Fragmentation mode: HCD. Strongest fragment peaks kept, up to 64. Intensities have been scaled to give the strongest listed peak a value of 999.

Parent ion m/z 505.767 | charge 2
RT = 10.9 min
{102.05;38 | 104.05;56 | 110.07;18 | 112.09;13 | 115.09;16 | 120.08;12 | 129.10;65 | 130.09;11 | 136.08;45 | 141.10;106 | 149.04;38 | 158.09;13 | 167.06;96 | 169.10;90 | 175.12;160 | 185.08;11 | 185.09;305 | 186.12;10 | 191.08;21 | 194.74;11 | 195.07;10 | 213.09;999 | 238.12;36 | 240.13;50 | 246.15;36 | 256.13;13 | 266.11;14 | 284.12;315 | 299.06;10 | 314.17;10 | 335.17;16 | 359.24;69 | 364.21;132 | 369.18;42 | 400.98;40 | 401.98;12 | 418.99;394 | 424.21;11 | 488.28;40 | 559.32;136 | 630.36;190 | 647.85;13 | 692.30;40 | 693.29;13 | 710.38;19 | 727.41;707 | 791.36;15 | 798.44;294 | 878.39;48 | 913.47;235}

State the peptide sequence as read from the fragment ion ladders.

The precursor appears at m/z 505.767 with charge 2+; its neutral mass is 1009.519 Da.

Series: y; read from: C-terminus; start: water plus a proton (19.018):
y1 175.12: +156.10 = R
y2 246.15: +71.03 = A
y3 359.24: +113.09 = L/I
y4 488.28: +129.04 = maybe E
y5 559.32: +71.04 = A
y6 630.36: +71.04 = A
y7 727.41: +97.05 = P
y8 798.44: +71.03 = A
y9 913.47: +115.03 = D
MH+ - last y ion: 97.06 = P

b ions: N-terminus first, starting mass one proton (1.007):
b2 213.09: +212.08 = a gap consistent with D + P
b3 284.12: +71.03 = A

Sequence with mass gaps: PDAPAA(129.04 Da)LAR. I and L are not distinguished.

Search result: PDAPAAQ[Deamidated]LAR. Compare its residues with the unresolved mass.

129.04 Da is Q[Deamidated], whose residues add up to 129.043.
The peptide's calculated mass is 1009.519 Da.

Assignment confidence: very strong, 99%
Ion assignments: 175.12 y1; 246.15 y2; 359.24 y3; 488.28 y4; 559.32 y5; 630.36 y6; 727.41 y7; 364.21 y7^2+; 798.44 y8; 913.47 y9; 213.09 b2; 284.12 b3; 158.09 y1-NH3; 710.38 y7-NH3; 195.07 b2-H2O; 266.11 b3-H2O; 185.09 a2; 256.13 a3; 141.10 int. AP-CO; 169.10 int. AP; 240.13 int. APA; 314.17 int. AQ[Deamidated]L; 369.18 int. PAAQ[Deamidated]; 112.09 imm R-NH3